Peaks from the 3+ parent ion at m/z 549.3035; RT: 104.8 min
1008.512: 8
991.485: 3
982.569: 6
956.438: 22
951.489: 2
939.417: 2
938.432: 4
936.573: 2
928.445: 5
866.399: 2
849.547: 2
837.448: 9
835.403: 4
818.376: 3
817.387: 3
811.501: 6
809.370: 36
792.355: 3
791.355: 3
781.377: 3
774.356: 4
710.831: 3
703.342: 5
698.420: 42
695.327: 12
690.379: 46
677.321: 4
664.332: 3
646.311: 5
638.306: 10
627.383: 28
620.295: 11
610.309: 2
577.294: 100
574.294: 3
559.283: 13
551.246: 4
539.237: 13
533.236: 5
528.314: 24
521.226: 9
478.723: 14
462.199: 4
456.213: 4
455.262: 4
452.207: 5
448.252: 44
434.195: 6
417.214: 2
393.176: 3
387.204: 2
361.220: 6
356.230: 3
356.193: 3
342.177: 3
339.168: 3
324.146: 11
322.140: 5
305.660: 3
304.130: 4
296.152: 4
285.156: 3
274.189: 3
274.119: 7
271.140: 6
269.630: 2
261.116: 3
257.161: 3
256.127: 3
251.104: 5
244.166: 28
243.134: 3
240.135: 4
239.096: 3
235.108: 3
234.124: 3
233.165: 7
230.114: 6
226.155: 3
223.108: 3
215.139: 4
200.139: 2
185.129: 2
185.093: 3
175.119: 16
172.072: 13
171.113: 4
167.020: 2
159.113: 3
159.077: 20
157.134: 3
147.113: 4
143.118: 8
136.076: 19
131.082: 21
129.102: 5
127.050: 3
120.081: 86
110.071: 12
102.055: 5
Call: SAASYALGNIAVGNLPK (very high)
Mods: none; Precursor mass error: +3.1 ppm; Matched intensity: 29%; Bonds covered: 10 of 16; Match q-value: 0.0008; Observed mass: 1644.889 Da; Stretches of unproven order: S1-A2, S4-A6, G8-N9, G13-L15
Peaks accounted for:
mz,ion
147.113,y1
244.166,y2
528.314,y5
627.383,y6
698.420,y7
811.501,y8
982.569,y10
159.077,b2
230.114,b3
551.246,b6
664.332,b7
835.403,b9
129.102,y1-H2O
226.155,y2-H2O
462.199,b5-H2O
533.236,b6-H2O
703.342,b8-H2O
817.387,b9-H2O
818.376,b9-NH3
131.082,a2
271.140,int VGN
285.156,int LGN
304.130,int ASY-H2O
322.140,int ASY
342.177,int AVGN
356.193,int ALGN
393.176,int AASY
136.076,Y immonium

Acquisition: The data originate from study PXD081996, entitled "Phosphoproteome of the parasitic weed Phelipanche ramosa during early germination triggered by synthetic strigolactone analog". The study examines protein phosphorylation changes in conditioned seeds of the root parasitic weed branched broomrape during early germination induced by the synthetic strigolactone analog rac-GR24. Conditioned seeds were treated with GR24 or water for 30 min and 6 h, and peptides before and after phosphopeptide enrichment were profiled. Only one run is deposited here. Sample conditions: organism: Phelipanche ramosa; material: seeds. The proteins underwent trypsin digestion. The instrument was Orbitrap Exploris 240, and the fragmentation method was HCD.